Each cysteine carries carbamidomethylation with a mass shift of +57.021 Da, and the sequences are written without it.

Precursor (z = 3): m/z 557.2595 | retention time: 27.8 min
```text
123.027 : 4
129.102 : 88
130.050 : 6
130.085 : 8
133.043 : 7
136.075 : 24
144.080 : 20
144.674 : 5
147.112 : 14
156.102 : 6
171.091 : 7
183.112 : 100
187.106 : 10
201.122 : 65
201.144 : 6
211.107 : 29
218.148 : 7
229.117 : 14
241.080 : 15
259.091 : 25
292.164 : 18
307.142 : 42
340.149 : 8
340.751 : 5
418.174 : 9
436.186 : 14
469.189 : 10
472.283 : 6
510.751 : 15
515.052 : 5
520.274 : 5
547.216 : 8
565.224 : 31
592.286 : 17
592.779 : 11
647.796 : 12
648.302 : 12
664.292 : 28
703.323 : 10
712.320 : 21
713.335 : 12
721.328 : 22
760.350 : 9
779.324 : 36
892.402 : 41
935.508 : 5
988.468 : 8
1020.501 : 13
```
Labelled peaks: 147.112 (y1), 307.142 (y2), 436.186 (y3), 565.224 (y4), 664.292 (y5), 779.324 (y6), 892.402 (y7), 1020.501 (y8), 510.751 (y8++), 592.286 (y9++), 721.328 (y11++), 229.117 (b2), 129.102 (y1-H2O), 130.085 (y1-NH3), 418.174 (y3-H2O), 547.216 (y4-H2O), 647.796 (y10-H2O++), 648.302 (y10-NH3++), 712.320 (y11-H2O++), 211.107 (b2-H2O), 340.149 (b3-H2O), 469.189 (b4-H2O), 760.350 (b6-H2O), 988.468 (b8-H2O), 201.122 (a2), 241.080 (int EE-H2O), 259.091 (int EE), 292.164 (int YK), 520.274 (int YKID), 133.043 (immonium C(cam)), 136.075 (immonium Y)
Peptide matches: {"EVEEYKIDVEECK": "high"}
Modifications: only the fixed ones | Chemical formula: C71H112N16O28S | Share of listed intensity explained: 75% | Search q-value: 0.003 | Species: Caenorhabditis elegans | Termini: one end was not made by the enzyme | Order taken from the database: E1-V2

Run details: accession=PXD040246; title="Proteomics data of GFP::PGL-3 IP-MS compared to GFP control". Taxon: Caenorhabditis elegans. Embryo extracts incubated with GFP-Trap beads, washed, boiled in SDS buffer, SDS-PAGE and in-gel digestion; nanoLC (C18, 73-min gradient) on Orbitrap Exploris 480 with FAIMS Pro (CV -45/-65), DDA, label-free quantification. The sample: material: embryos; treatment: heat stress (26 °C); extract: GFP-Trap immunoprecipitation. Peptides were produced with trypsin as the protease. Acquisition details: instrument Orbitrap Exploris 480, fragmentation HCD.